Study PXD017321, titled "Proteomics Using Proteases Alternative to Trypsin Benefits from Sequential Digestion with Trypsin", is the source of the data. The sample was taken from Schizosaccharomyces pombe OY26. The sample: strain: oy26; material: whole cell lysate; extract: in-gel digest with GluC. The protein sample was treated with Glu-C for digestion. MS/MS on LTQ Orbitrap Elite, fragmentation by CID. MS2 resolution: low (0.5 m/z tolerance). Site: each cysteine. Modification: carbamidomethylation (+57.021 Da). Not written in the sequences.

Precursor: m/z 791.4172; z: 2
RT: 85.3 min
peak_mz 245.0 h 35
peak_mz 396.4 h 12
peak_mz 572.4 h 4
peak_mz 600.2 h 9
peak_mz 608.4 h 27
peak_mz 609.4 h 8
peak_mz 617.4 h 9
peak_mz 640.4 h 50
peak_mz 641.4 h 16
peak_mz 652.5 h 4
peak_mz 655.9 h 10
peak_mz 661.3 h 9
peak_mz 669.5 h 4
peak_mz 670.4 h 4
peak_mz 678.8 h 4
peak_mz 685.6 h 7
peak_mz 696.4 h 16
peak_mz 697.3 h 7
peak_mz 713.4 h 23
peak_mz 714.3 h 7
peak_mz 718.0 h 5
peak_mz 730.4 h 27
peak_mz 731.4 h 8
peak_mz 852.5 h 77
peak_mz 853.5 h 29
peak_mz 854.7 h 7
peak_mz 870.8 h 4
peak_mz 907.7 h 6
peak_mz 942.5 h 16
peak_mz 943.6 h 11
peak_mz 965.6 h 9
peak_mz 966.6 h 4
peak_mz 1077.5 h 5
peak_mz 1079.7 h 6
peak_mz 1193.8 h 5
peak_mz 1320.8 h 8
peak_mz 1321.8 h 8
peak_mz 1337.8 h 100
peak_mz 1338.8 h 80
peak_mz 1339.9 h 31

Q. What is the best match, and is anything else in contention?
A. IFQNNLPDPKGIPE [very high]

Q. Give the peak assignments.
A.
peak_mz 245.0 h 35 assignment y2
peak_mz 396.4 h 12 assignment ?
peak_mz 572.4 h 4 assignment ?
peak_mz 600.2 h 9 assignment b5-NH3
peak_mz 608.4 h 27 assignment ?
peak_mz 609.4 h 8 assignment ?
peak_mz 617.4 h 9 assignment b5
peak_mz 640.4 h 50 assignment y6
peak_mz 641.4 h 16 assignment y6 13C
peak_mz 652.5 h 4 assignment y12-H2O²⁺
peak_mz 655.9 h 10 assignment ?
peak_mz 661.3 h 9 assignment y12²⁺
peak_mz 669.5 h 4 assignment b12²⁺
peak_mz 670.4 h 4 assignment ?
peak_mz 678.8 h 4 assignment ?
peak_mz 685.6 h 7 assignment ?
peak_mz 696.4 h 16 assignment ?
peak_mz 697.3 h 7 assignment ?
peak_mz 713.4 h 23 assignment b6-NH3
peak_mz 714.3 h 7 assignment b6-NH3 13C
peak_mz 718.0 h 5 assignment b13²⁺
peak_mz 730.4 h 27 assignment b6
peak_mz 731.4 h 8 assignment b6 13C
peak_mz 852.5 h 77 assignment y8
peak_mz 853.5 h 29 assignment y8 13C
peak_mz 854.7 h 7 assignment ?
peak_mz 870.8 h 4 assignment ?
peak_mz 907.7 h 6 assignment ?
peak_mz 942.5 h 16 assignment b8
peak_mz 943.6 h 11 assignment b8 13C
peak_mz 965.6 h 9 assignment y9
peak_mz 966.6 h 4 assignment y9 13C
peak_mz 1077.5 h 5 assignment ?
peak_mz 1079.7 h 6 assignment y10
peak_mz 1193.8 h 5 assignment y11
peak_mz 1320.8 h 8 assignment b12-NH3
peak_mz 1321.8 h 8 assignment y12
peak_mz 1337.8 h 100 assignment b12
peak_mz 1338.8 h 80 assignment b12 13C
peak_mz 1339.9 h 31 assignment ?

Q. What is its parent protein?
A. Putative nucleosome assembly protein C2D10.11C (SPBC2D10.11c, P78920), residues 155 to 168.

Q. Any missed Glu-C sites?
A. No.